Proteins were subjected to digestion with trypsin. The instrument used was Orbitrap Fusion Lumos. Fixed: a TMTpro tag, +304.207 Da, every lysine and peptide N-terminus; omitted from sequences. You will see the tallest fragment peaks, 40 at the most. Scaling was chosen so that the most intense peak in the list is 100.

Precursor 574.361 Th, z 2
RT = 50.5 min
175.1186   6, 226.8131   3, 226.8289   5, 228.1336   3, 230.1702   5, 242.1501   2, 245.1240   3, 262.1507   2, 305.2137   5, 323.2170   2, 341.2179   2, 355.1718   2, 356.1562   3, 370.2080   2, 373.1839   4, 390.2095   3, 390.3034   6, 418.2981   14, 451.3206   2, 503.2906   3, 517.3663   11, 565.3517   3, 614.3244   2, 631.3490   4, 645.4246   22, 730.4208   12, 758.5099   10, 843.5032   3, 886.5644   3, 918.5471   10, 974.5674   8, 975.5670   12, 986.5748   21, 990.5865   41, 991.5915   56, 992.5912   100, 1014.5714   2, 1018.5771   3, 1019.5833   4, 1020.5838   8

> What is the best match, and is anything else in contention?
1. IVQIQSR (prob. 99%)

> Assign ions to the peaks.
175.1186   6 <y1>, 226.8131   3 <none>, 226.8289   5 <none>, 228.1336   3 <none>, 230.1702   5 <none>, 242.1501   2 <none>, 245.1240   3 <y2-NH3>, 262.1507   2 <y2>, 305.2137   5 <intact tag>, 323.2170   2 <none>, 341.2179   2 <int VQI>, 355.1718   2 <none>, 356.1562   3 <none>, 370.2080   2 <int QIQ>, 373.1839   4 <y3-NH3>, 390.2095   3 <y3>, 390.3034   6 <a1>, 418.2981   14 <b1>, 451.3206   2 <none>, 503.2906   3 <y4>, 517.3663   11 <b2>, 565.3517   3 <parent-H2O++>, 614.3244   2 <y5-NH3>, 631.3490   4 <y5>, 645.4246   22 <b3>, 730.4208   12 <y6>, 758.5099   10 <b4>, 843.5032   3 <none>, 886.5644   3 <b5>, 918.5471   10 <none>, 974.5674   8 <none>, 975.5670   12 <none>, 986.5748   21 <none>, 990.5865   41 <none>, 991.5915   56 <none>, 992.5912   100 <none>, 1014.5714   2 <none>, 1018.5771   3 <none>, 1019.5833   4 <none>, 1020.5838   8 <none>

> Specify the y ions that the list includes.
y1, y2, y3, y4, y5 and y6.